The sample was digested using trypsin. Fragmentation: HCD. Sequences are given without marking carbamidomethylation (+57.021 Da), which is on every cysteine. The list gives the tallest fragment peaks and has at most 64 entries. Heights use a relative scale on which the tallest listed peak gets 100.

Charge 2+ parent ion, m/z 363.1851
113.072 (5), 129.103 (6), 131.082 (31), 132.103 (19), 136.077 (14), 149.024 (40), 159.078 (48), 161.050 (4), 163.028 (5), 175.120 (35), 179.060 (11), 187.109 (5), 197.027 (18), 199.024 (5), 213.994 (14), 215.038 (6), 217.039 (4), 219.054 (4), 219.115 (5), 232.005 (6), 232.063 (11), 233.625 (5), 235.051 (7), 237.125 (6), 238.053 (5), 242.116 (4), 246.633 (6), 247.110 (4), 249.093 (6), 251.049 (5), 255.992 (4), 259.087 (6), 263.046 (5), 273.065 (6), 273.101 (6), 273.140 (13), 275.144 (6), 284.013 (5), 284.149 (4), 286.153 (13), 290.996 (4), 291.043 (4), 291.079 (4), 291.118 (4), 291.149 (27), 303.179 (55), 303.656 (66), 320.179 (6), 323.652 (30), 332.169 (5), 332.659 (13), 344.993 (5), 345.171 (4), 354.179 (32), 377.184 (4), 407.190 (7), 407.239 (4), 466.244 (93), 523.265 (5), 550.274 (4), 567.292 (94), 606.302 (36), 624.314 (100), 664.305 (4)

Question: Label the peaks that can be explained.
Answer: 175.120 is y(1) +R, 303.179 is y(2) +Q, 466.244 is y(3) +Y, 567.292 is y(4) +T, 284.149 is y(4)(2+), 624.314 is y(5) +G, 159.078 is b(2) +TG, 286.153 is y(2)-17, 275.144 is y(4)-18(2+), 606.302 is y(5)-18, 303.656 is y(5)-18(2+), 242.116 is b(3)-18, 131.082 is a(2), 354.179 is prec-18(2+), 136.077 is immonium Y

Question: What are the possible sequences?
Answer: TGTYQR [0.98]